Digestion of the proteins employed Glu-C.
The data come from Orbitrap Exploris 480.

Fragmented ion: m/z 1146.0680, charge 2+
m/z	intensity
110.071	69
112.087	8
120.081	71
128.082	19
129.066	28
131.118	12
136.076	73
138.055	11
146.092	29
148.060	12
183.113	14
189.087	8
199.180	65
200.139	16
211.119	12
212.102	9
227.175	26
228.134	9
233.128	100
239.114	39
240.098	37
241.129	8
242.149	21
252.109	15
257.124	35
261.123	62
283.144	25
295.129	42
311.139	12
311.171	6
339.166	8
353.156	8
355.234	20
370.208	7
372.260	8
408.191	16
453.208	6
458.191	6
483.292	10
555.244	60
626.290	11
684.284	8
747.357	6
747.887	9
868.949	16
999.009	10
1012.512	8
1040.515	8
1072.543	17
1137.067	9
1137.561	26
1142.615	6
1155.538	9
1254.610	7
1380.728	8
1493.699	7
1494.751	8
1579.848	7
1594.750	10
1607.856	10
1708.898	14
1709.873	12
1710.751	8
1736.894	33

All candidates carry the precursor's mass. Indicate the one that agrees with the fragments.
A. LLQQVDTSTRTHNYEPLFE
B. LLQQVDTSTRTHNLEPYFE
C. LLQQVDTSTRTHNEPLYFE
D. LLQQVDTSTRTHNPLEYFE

The peptide is LLQQVDTSTRTHNLEPYFE (B).

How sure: secure
Fragment ions:
m/z 110.071: immonium H
m/z 112.087: immonium R-NH3
m/z 120.081: immonium F
m/z 136.076: immonium Y
m/z 148.060: y1
m/z 189.087: internal TS
m/z 199.180: a2
m/z 200.139: internal QV-CO
m/z 211.119: internal TH-CO
m/z 227.175: b2
m/z 228.134: internal QV
m/z 233.128: internal PY-CO
m/z 239.114: internal TH
m/z 242.149: internal LQ
m/z 252.109: internal HN
m/z 257.124: internal QQ
m/z 261.123: internal PY
m/z 283.144: internal YF-CO
m/z 295.129: y2
m/z 311.139: internal YF
m/z 353.156: internal THN
m/z 355.234: b3
m/z 370.208: internal LQQ
m/z 408.191: internal PYF
m/z 458.191: y3
m/z 483.292: b4
m/z 555.244: y4
m/z 684.284: y5
m/z 747.357: y12^2
m/z 747.887: b13^2
m/z 868.949: b15^2
m/z 999.009: b17^2
m/z 1072.543: b18^2
m/z 1137.067: precursor-H2O^2
m/z 1137.561: precursor-NH3^2
m/z 1142.615: b10
m/z 1380.728: b12
m/z 1493.699: y12
m/z 1494.751: b13
m/z 1579.848: a14
m/z 1594.750: y13
m/z 1607.856: b14
m/z 1708.898: a15
m/z 1736.894: b15